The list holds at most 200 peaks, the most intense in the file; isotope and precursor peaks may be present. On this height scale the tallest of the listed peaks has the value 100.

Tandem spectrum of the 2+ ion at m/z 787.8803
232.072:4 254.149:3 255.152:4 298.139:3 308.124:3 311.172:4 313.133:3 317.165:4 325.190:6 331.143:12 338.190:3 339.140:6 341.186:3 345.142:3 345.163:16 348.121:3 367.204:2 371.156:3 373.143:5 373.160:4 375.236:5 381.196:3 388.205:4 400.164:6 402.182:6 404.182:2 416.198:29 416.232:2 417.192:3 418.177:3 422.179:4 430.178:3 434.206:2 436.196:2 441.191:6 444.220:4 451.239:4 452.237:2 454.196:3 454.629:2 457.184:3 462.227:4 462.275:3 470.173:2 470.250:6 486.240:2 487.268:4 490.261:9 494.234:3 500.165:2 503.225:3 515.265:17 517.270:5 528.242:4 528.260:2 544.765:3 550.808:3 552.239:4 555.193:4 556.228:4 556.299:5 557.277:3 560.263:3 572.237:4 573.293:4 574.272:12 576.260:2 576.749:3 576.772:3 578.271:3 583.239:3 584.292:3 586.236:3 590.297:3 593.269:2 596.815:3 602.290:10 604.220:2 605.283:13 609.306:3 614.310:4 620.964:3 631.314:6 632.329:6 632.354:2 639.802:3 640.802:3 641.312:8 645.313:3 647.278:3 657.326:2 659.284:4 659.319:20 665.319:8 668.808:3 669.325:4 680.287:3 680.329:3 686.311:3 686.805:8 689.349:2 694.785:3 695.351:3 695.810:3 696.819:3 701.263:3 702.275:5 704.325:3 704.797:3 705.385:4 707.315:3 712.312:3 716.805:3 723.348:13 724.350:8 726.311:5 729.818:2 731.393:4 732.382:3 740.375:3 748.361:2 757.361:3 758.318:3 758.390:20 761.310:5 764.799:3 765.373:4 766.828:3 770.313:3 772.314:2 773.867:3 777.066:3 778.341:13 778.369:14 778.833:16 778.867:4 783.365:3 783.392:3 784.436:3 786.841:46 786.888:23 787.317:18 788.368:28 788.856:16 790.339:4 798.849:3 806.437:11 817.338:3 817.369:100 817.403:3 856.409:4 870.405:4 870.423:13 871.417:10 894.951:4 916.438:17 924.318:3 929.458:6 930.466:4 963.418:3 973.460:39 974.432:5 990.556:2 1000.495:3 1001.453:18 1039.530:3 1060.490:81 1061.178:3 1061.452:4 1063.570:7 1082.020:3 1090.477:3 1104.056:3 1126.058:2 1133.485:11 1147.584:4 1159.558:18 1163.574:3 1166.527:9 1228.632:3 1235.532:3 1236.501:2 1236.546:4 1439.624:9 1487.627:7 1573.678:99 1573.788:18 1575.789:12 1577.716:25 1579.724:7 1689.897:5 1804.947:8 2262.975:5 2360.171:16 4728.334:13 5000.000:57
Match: ALC[+57.0215]AVSGVPDDDTVR, secure, 99%
Modified residues: carbamidomethylation on C3; Calculated mass: 1573.7406 Da; Explained intensity: 30%; Bond coverage: 10 of 14; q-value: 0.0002
Fragment ions: 375.236 [y(3)], 490.261 [y(4)], 605.283 [y(5)], 817.369 [y(7)], 916.438 [y(8)], 973.460 [y(9)], 1060.490 [y(10)], 1159.558 [y(11)], 695.810 [y(13)(2+)], 345.163 [b(3)], 416.198 [b(4)], 515.265 [b(5)], 602.290 [b(6)], 659.319 [b(7)], 758.390 [b(8)], 686.805 [y(13)-18(2+)], 584.292 [b(6)-18], 641.312 [b(7)-18], 740.375 [b(8)-18], 317.165 [a(3)], 388.205 [a(4)], 487.268 [a(5)], 254.149 [int(GVP)], 331.143 [int(C[+57.0215]AV)], 418.177 [int(C[+57.0215]AVS)]

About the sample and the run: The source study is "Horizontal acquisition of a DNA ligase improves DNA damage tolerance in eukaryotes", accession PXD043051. This sample is of Adineta vaga origin. Recorded for this sample: material: whole animal soluble protein extract. Proteins were cut into peptides with trypsin. The instrument in this experiment was timsTOF Pro.